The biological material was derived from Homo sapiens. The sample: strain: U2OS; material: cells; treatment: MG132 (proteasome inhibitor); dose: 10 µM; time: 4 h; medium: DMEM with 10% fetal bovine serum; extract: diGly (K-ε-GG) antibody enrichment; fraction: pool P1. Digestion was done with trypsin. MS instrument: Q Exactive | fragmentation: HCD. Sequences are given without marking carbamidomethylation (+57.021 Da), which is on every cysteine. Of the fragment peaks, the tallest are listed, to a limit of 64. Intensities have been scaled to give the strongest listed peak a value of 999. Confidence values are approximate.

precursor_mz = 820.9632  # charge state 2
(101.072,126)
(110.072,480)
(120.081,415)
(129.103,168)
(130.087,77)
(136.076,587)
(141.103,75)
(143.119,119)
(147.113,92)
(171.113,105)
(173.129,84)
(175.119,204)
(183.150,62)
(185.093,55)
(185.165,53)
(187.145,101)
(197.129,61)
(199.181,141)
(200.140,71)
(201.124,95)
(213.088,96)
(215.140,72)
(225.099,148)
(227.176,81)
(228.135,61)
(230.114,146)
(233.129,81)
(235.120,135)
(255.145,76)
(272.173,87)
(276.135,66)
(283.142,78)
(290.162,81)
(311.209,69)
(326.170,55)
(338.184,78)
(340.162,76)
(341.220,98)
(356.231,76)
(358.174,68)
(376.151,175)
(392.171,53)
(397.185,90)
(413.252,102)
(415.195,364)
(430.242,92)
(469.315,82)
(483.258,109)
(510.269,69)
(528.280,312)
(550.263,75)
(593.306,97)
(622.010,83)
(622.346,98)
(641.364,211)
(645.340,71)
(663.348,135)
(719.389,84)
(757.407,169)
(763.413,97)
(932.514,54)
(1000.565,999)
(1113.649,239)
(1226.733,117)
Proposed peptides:
#1 DGK[GG]LLPAITILGCR - probable, 90%
PTMs: a diglycine remnant of ubiquitin on K3
Formula: C71H125N21O21S
Share of listed intensity explained: 33%
Bond coverage: 6 of 13
Protein match: Mannose-1-phosphate guanylyltransferase regulatory subunit alpha (GMPPA, Q96IJ6)
Species: Homo sapiens
Observed mass: 1639.912 Da
Order not shown by the fragments: D1-K3, P6-I8, T9-L11, G12-C13
What each peak is: 175.119 = y1 | 392.171 = y3 | 397.185 = b3-H2O | 413.252 = int. GK[GG]L | 415.195 = b3 | 469.315 = int. K[GG]LL | 510.269 = b4-H2O | 528.280 = b4 | 641.364 = b5 | 719.389 = y6 | 1000.565 = y9 | 1113.649 = y10 | 1226.733 = y11